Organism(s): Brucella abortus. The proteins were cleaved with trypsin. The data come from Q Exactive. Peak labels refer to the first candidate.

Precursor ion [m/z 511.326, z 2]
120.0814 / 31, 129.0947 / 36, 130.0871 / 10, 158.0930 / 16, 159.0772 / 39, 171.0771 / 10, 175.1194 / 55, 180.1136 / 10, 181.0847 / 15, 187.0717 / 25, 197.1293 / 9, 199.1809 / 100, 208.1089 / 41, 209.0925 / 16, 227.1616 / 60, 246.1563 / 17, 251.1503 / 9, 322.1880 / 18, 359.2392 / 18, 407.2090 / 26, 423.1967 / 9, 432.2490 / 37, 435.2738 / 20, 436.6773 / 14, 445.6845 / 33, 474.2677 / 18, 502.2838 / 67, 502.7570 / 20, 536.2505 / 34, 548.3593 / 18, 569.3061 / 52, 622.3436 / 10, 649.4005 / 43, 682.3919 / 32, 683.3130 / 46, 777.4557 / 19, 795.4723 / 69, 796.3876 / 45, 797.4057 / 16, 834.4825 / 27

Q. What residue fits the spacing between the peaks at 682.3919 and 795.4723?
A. The two peaks differ by 113.0804; this matches leucine or isoleucine (L/I), residue mass 113.0841.

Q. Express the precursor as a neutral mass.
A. The calculation (m/z − 1.00728) × 2 returns 1020.637 Da.

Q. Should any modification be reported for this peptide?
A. No, none to report.

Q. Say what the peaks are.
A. y(4) 432.2490; y(5) 569.3061; y(6) 682.3919; y(7) 795.4723; y(1)-NH3 130.0871; y(4)-NH3^2 208.1089; y(7)-H2O 777.4557; a(2) 199.1809; int HGLD 423.1967

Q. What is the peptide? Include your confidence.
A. LIILHGLDK (98%)